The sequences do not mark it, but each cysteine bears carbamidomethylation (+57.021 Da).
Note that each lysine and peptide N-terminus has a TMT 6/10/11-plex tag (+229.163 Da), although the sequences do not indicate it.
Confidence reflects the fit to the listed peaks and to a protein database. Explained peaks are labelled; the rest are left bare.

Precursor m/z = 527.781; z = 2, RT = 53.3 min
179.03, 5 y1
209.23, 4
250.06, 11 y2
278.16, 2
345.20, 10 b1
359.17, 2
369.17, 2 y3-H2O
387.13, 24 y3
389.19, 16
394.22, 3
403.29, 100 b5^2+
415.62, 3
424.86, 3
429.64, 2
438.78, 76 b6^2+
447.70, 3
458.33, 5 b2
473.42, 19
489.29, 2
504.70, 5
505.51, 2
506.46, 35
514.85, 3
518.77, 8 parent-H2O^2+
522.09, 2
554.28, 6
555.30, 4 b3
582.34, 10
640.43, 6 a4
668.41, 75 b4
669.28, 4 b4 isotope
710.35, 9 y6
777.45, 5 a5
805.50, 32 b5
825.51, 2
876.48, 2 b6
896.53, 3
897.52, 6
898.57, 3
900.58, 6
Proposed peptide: DLPIHAC
Est. probability: 99%
Not ruled out: none in contention
Mods: only the fixed ones
Theoretical neutral mass: 1053.5480 Da
Share of listed intensity explained: 72%
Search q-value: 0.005
Protein match: Regulator of nonsense transcripts 1 (UPF1, Q92900)
Residues whose order the peaks leave open: none

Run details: Species: Homo sapiens. Recorded for this sample: fraction: 17. The peptides result from digestion with trypsin. Acquired on Orbitrap Fusion Lumos with CID. Fragment m/z values are accurate only to about 0.5.